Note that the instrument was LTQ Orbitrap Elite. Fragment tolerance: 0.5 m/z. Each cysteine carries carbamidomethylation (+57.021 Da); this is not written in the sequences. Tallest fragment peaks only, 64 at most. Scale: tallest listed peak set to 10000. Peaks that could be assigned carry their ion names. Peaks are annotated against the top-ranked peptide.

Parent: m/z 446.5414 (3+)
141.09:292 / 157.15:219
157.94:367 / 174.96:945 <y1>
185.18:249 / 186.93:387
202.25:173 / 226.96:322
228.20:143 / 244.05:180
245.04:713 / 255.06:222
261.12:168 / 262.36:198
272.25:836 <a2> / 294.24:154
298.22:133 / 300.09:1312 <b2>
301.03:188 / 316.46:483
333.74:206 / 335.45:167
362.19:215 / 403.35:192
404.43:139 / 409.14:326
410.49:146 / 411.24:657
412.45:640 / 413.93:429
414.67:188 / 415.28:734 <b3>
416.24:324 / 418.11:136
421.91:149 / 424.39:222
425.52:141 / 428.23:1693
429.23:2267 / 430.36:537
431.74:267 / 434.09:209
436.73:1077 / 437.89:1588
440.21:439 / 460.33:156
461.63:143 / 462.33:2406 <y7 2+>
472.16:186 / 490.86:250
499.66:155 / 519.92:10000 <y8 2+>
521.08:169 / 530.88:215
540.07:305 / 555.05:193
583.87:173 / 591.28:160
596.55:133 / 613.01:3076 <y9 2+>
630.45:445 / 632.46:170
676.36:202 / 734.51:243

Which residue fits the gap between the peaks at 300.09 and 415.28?
The step is 115.19; aspartate (D) has residue mass 115.03 and matches it.

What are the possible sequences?
LWDVREGM[Oxidation]CR (prob. 0.85) or LWDIRDGM[Oxidation]CR (prob. 0.15)
Another sequence also explains some of the peaks.

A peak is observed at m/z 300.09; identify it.
m/z 300.09 is b2: the first 2 residues (LW), charge 1+.

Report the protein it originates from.
Guanine nucleotide-binding protein G(I)/G(S)/G(T) subunit beta-1 (Gnb1, P62874), residues 210 to 219.

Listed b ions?
b2 and b3.